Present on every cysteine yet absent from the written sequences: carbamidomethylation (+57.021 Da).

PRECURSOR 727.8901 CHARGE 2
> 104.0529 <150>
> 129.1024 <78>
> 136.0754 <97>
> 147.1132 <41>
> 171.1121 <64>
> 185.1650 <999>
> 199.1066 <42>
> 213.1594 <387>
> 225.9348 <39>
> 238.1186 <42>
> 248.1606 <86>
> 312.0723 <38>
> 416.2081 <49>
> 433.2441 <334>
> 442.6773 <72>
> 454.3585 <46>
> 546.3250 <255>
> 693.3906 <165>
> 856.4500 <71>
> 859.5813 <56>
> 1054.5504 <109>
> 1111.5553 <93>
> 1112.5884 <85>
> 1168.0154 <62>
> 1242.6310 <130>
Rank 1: VIMGPTYFIGQTK (0.99)
Modified residues: none
Elemental formula: C68H107N15O18S
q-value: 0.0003
Observed mass: 1453.766 Da
Peak identities: 104.0529 immonium M; 129.1024 y1-H2O; 136.0754 immonium Y; 147.1132 y1; 171.1121 internal IG; 185.1650 a2; 199.1066 internal PT; 213.1594 b2; 248.1606 y2; 416.2081 y4-NH3; 433.2441 y4; 546.3250 y5; 693.3906 y6; 856.4500 y7; 1054.5504 y9; 1242.6310 y11

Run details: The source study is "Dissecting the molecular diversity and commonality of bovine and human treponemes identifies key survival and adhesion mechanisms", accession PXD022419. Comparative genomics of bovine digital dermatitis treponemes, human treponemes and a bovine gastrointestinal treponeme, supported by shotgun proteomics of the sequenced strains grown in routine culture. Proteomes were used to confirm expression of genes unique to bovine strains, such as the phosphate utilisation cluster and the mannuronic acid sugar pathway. Conditions of this sample: material: cell pellet. The proteins had been digested by trypsin. What were the spectra measured on? Q Exactive.